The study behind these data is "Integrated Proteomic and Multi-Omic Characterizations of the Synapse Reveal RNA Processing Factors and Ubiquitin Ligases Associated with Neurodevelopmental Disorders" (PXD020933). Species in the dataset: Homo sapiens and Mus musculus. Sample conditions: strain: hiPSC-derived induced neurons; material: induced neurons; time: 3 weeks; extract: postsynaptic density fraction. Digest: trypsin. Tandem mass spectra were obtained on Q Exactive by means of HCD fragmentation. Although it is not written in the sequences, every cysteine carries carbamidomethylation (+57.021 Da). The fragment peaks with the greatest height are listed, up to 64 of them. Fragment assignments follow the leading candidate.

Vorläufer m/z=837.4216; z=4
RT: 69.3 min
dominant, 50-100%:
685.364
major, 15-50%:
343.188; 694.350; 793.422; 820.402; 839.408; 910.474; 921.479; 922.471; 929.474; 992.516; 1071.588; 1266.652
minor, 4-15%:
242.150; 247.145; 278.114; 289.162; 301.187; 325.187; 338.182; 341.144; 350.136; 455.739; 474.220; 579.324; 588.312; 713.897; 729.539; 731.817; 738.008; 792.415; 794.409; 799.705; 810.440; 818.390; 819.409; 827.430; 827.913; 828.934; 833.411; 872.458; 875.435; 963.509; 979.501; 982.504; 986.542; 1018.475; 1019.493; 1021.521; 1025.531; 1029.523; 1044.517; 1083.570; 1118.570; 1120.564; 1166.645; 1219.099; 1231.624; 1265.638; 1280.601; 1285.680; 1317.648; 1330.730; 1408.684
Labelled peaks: 289.162 (y3) | 341.144 (int. DPQ) | 343.188 (y7^2+) | 455.739 (y9^2+) | 588.312 (y6) | 685.364 (y7) | 793.422 (b7-H2O) | 794.409 (b7-NH3) | 910.474 (y9) | 922.471 (b16^2+) | 963.509 (b17-NH3^2+) | 1018.475 (y19-NH3^2+) | 1029.523 (b18^2+) | 1166.645 (b10) | 1219.099 (b21^2+) | 1408.684 (b25^2+)
Candidates:
- EKKAEPQELLQLDGYTVDYTDPQPGLEGGR, fairly confident
Modifications: none
Elemental formula: C146H228N38O52
Share of listed intensity explained: 36%
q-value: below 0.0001
Observed mass: 3345.657 Da